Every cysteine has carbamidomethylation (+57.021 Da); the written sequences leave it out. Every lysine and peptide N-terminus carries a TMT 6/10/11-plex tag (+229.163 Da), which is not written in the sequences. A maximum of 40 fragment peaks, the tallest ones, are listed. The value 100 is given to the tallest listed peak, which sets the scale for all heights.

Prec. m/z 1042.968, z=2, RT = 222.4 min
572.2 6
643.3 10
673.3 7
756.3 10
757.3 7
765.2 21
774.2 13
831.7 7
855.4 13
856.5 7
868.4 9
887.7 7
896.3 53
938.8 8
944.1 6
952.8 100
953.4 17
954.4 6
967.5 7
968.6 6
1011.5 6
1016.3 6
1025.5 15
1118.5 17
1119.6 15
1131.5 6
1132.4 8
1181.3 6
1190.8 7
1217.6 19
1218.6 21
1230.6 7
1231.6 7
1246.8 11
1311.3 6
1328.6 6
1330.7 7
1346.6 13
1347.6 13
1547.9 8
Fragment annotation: y(7) = 868.4, y(8) +V = 967.5, b(8) = 1118.5, b(9) +V = 1217.6, b(10) +E = 1346.6, b(10)-H2O = 1328.6, y(8) isotope = 968.6, b(8) isotope = 1119.6, b(10) isotope = 1347.6
Best candidate: DDNNESDVVESLDEIY, fairly confident, 90%
Formula: C84[13C]4H134N19[15N]O38 | Bond coverage: 3 of 15 | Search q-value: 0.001 | From protein: Lon protease homolog, mitochondrial (Lonp1, Q924S5) | Peptide ends: one end was not made by the enzyme | Stretches of unproven order: D1-V8, S11-Y16

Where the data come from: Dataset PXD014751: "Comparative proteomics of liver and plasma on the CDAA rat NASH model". Species: Rattus norvegicus. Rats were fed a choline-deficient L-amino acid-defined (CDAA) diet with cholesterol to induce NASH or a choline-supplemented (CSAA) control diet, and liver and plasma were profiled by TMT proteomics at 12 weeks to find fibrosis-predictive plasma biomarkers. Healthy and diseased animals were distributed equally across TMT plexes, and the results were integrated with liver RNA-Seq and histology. The sample: strain: Han Wistar (RjHan:WI); time: 12 weeks on diet; diet: CDAA and CSAA animals mixed in one TMT plex. The digestion used trypsin. The spectra come from Orbitrap Fusion Lumos, and fragmentation was by CID. Low-resolution MS/MS; allow 0.5 m/z on fragment masses.